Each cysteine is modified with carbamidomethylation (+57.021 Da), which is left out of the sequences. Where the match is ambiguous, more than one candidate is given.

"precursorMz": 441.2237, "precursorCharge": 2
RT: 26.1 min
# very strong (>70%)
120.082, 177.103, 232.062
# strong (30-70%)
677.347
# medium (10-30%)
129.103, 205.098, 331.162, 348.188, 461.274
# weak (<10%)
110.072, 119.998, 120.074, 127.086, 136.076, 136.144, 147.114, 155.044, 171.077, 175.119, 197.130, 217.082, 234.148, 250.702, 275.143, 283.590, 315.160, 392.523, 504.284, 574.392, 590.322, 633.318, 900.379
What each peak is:
- 147.114: y1+
- 234.148: y2+
- 348.188: y3+
- 461.274: y4+
- 590.322: y5+
- 677.347: y6+
- 205.098: b2+
- 129.103: y1-H2O+
- 331.162: y3-NH3+
- 177.103: a2+
- 217.082: internal-SE
- 120.082: immonium F
What it could be:
1. GFSEINSK (almost certain)
Mods: none
Theoretical neutral mass: 880.4290 Da
Matched intensity: 68%
Cleavages seen: 6 of 7
Protein match: Polycomb protein SUZ12 (SUZ12, Q15022)
Protein positions: 711-718
Species: Homo sapiens
Precursor neutral mass: 880.433 Da
Stretches of unproven order: G1-F2

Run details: Taxon: Homo sapiens. Precursor fragmentation: HCD.